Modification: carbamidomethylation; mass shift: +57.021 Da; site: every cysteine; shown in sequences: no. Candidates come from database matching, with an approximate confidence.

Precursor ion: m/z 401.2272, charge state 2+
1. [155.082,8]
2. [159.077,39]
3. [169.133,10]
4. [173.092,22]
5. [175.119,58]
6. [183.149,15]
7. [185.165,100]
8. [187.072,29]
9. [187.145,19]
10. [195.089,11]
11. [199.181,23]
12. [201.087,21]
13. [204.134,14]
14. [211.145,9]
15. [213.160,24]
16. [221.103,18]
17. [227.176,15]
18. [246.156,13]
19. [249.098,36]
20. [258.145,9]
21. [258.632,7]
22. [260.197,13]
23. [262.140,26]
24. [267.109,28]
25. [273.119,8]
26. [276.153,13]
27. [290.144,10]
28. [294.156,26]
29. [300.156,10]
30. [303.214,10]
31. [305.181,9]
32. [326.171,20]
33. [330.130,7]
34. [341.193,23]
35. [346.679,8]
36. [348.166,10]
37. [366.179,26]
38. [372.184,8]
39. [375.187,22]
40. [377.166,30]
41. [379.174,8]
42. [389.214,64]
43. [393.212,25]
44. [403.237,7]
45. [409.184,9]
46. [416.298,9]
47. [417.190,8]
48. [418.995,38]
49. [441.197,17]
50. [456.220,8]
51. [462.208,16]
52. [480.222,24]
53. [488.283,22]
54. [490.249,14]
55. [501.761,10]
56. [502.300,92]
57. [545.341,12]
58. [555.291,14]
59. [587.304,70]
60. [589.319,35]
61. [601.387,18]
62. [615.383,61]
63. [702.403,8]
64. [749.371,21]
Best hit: GEIIVDR (confidence 99%)
Calculated mass: 800.4392 Da
Mass error: +0.8 ppm
Bonds covered: 5 of 6
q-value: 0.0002
Protein: GTPase Era (era, O67800)
Protein positions: 235-241
Order not fixed by the main ion series: G1-E2
Assigned peaks:
1. [155.082,8] = ?
2. [159.077,39] = a(2)
3. [169.133,10] = ?
4. [173.092,22] = ?
5. [175.119,58] = y(1)
6. [183.149,15] = ?
7. [185.165,100] = ?
8. [187.072,29] = b(2)
9. [187.145,19] = ?
10. [195.089,11] = ?
11. [199.181,23] = ?
12. [201.087,21] = ?
13. [204.134,14] = ?
14. [211.145,9] = ?
15. [213.160,24] = ?
16. [221.103,18] = ?
17. [227.176,15] = ?
18. [246.156,13] = ?
19. [249.098,36] = ?
20. [258.145,9] = ?
21. [258.632,7] = ?
22. [260.197,13] = ?
23. [262.140,26] = ?
24. [267.109,28] = ?
25. [273.119,8] = y(2)-17
26. [276.153,13] = ?
27. [290.144,10] = y(2)
28. [294.156,26] = ?
29. [300.156,10] = b(3)
30. [303.214,10] = ?
31. [305.181,9] = ?
32. [326.171,20] = ?
33. [330.130,7] = ?
34. [341.193,23] = ?
35. [346.679,8] = ?
36. [348.166,10] = ?
37. [366.179,26] = ?
38. [372.184,8] = y(3)-17
39. [375.187,22] = ?
40. [377.166,30] = ?
41. [379.174,8] = ?
42. [389.214,64] = y(3)
43. [393.212,25] = ?
44. [403.237,7] = ?
45. [409.184,9] = ?
46. [416.298,9] = ?
47. [417.190,8] = ?
48. [418.995,38] = ?
49. [441.197,17] = ?
50. [456.220,8] = ?
51. [462.208,16] = ?
52. [480.222,24] = ?
53. [488.283,22] = ?
54. [490.249,14] = ?
55. [501.761,10] = ?
56. [502.300,92] = y(4)
57. [545.341,12] = ?
58. [555.291,14] = ?
59. [587.304,70] = ?
60. [589.319,35] = ?
61. [601.387,18] = ?
62. [615.383,61] = y(5)
63. [702.403,8] = ?
64. [749.371,21] = ?
Apparently also in the isolation window: EHVNVGTIGHVDHGK/4 at m/z 400.46, with y(2) 204.134, b(2) 267.109, y(3) 341.193, b(3) 366.179, y(4) 456.220, b(4) 480.222, y(5) 555.291, y(7) 749.371

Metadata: Species: Aquifex aeolicus. Peptides were produced with trypsin as the protease. The peptide ions were fragmented by HCD; the mass spectrometer was Q Exactive.